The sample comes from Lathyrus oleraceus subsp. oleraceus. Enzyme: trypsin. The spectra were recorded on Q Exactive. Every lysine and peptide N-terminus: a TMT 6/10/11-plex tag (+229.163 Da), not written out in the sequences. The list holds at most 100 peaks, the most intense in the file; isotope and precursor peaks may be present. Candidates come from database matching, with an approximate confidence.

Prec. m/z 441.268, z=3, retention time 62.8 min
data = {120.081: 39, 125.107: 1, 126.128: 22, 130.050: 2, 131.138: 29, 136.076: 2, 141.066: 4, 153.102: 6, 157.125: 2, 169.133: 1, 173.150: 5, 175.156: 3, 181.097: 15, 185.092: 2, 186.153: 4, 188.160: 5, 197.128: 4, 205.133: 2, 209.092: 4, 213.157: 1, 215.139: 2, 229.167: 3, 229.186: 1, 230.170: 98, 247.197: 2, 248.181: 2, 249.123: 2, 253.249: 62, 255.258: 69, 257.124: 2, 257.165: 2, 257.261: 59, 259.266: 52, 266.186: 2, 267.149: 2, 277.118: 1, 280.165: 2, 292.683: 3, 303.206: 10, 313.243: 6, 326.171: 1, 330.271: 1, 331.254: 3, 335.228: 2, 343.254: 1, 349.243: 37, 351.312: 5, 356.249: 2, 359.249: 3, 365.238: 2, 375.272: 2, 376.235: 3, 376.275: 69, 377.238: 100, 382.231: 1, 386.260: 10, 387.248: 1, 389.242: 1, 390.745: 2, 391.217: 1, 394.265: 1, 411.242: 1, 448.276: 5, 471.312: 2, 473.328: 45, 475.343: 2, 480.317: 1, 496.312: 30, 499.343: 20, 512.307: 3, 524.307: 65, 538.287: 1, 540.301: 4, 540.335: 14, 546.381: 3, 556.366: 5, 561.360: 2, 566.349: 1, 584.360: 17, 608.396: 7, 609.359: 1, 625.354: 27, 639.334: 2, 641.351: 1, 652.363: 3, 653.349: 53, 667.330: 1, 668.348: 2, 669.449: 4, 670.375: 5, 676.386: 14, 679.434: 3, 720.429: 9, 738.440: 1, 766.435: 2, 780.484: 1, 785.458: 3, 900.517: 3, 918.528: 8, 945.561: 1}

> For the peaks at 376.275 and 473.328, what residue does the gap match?
The gap is 97.053, which matches proline (P), residue mass 97.053.

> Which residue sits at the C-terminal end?
It is lysine (K).

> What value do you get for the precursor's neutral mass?
Taking the proton mass 1.00728 off the m/z and then multiplying by 3 gives 1320.782 Da.

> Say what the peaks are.
120.081 (immonium F); 126.128 (reporter); 131.138 (reporter); 153.102 (int(T[Dehydrated]P-CO)); 169.133 (int(IT[Dehydrated]-CO)); 181.097 (int(T[Dehydrated]P)); 197.128 (int(IT[Dehydrated])); 230.170 (intact tag); 249.123 (int(FE-CO)); 277.118 (int(FE)); 326.171 (int(EIT[Dehydrated])); 335.228 (y4 2+); 349.243 (a1); 359.249 (y1-NH3); 376.275 (y1); 377.238 (b1); 390.745 (y5-H2O 2+); 473.328 (y2); 496.312 (a2); 524.307 (b2); 556.366 (y3); 625.354 (a3); 653.349 (b3); 669.449 (y4); 738.440 (a4); 766.435 (b4); 780.484 (y5-H2O); 945.561 (y6)

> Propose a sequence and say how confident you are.
FFEIT[Dehydrated]PK
ID confidence: 90%

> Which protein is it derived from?
Provicilin (P02855, Pisum sativum), residues 82 to 88 (other genes whose proteins hold it: 4).

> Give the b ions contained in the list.
b1, b2, b3 and b4.

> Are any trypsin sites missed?
Count: 0.